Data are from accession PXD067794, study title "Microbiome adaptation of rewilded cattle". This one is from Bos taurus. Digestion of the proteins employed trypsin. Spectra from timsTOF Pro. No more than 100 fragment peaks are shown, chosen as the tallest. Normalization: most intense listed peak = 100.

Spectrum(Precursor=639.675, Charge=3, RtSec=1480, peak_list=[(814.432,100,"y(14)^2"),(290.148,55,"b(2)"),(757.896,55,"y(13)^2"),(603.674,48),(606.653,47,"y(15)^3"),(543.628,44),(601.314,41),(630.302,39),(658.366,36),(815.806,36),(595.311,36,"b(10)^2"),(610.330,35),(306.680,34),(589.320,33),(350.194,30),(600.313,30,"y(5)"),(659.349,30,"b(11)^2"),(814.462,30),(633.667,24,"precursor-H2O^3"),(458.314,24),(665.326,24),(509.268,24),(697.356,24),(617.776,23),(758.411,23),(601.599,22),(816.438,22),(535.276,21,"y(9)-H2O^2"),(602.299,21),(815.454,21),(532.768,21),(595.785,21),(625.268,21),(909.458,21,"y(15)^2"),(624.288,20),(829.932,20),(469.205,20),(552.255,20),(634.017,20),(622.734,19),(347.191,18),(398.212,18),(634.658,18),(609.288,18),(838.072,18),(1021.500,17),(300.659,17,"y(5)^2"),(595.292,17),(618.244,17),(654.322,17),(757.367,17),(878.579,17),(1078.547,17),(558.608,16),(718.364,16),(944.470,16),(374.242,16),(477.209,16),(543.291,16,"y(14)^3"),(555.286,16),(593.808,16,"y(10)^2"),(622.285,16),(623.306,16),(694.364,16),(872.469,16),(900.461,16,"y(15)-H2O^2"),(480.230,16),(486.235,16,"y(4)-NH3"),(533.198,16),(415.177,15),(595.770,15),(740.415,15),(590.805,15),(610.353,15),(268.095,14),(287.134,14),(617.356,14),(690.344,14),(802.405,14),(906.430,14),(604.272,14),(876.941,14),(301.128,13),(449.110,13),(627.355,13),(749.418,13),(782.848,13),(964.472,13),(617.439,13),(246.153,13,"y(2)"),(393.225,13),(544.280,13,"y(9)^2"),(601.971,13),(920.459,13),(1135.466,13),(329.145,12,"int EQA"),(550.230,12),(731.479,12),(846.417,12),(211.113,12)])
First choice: VW[Trp->Kynurenin]LEAKVETEKPEQAR
Estimated probability: 90%
Runners-up: none in contention
Formula: C84H137N23O28 | Monoisotopic mass: 1916.0003 Da | Share of listed intensity explained: 25% | Source protein: Protein HP-20 homolog (Q2KIT0) | Protein positions: 166-181 | Organism: Bos taurus | Precursor neutral mass: 1916.003 Da